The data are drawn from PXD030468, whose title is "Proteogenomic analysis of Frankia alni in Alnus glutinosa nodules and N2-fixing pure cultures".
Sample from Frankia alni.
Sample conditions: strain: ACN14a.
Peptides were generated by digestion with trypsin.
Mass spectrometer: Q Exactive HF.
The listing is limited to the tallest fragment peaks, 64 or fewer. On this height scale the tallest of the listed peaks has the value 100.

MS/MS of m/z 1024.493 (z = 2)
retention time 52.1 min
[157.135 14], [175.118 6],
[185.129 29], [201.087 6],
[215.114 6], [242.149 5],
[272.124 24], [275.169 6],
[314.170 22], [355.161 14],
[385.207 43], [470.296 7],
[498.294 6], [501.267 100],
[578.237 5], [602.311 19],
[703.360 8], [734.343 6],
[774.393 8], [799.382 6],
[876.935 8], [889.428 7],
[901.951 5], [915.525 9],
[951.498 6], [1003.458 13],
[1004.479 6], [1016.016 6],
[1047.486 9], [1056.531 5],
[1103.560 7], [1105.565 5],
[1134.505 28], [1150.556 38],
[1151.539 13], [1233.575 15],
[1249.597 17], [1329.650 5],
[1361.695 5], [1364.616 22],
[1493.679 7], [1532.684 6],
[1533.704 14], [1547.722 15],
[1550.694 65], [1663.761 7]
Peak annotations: 275.169 y2 +QK, 501.267 y4 +PE, 602.311 y5 +T, 703.360 y6 +T, 774.393 y7 +A, 889.428 y8 +D, 1003.458 y9 +N, 1150.556 y10 +F, 1249.597 y11 +V, 1364.616 y12 +D, 1493.679 y13 +E, 1550.694 y14 +G, 1663.761 y15 +L, 185.129 b2 +LA, 314.170 b3 +E, 385.207 b4 +A, 498.294 b5 +L, 799.382 b8 +GED, 1547.722 b15, 1532.684 y14-H2O, 157.135 a2, 470.296 a5, 201.087 int(AE), 242.149 int(ALG), 272.124 int(AEA), 355.161 int(PEQ)
Likeliest peptide: LAEALGEDVFNDATTPEQK [99%]
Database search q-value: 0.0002